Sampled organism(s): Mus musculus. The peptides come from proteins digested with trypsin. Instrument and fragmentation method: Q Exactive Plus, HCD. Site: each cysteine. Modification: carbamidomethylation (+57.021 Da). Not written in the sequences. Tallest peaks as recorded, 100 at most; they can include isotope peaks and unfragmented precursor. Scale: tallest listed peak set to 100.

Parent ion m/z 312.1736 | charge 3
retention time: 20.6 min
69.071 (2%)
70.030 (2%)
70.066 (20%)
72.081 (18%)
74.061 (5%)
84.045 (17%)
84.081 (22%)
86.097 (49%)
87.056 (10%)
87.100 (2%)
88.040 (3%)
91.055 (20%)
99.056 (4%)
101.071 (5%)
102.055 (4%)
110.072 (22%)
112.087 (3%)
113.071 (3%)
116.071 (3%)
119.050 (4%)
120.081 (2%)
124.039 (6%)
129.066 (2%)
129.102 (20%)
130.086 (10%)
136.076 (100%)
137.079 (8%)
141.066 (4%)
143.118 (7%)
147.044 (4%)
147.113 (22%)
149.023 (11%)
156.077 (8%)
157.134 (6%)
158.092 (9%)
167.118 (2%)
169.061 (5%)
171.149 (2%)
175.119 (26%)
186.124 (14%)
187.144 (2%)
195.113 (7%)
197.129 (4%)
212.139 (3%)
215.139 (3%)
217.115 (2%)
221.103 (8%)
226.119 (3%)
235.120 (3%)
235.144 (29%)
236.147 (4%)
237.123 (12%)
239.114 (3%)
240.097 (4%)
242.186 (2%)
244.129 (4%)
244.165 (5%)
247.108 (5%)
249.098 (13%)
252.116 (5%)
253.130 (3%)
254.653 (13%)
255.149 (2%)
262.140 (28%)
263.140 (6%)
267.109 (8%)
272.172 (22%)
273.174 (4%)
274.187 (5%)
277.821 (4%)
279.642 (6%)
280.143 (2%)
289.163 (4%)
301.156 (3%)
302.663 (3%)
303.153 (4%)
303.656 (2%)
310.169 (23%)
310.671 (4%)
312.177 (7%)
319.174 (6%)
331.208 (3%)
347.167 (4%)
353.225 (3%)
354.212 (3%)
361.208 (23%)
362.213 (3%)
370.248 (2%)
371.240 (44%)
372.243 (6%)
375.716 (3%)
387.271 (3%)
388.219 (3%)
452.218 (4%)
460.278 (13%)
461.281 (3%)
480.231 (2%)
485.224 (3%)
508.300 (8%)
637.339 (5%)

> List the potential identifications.
1) SLPEHPVR, probability 98%

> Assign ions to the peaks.
86.10 imm(L/I)
371.24 y3+
175.12 y1+
310.17 y5-H2O++
110.07 imm(H)
70.07 imm(P)
72.08 imm(V)
84.05 imm(E-H2O)
186.12 y3++
254.65 y4++
158.09 y1-NH3+
508.30 y4+
312.18 prec+++
319.17 y5++
372.24 y3+ M+1
274.19 y2+
637.34 y5+
310.67 y5-H2O++ M+1
102.06 imm(E)
112.09 imm(R-NH3)
354.21 y3-NH3+
87.10 imm(L/I) M+1

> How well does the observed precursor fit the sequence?
From the calculated m/z, 312.1750, an error of -4.5 ppm follows.

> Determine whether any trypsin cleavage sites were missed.
None.

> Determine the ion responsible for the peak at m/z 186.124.
m/z 186.124: y3++, the last 3 residues (PVR), charge 2+.

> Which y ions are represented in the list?
y1, y2, y3, y4 and y5.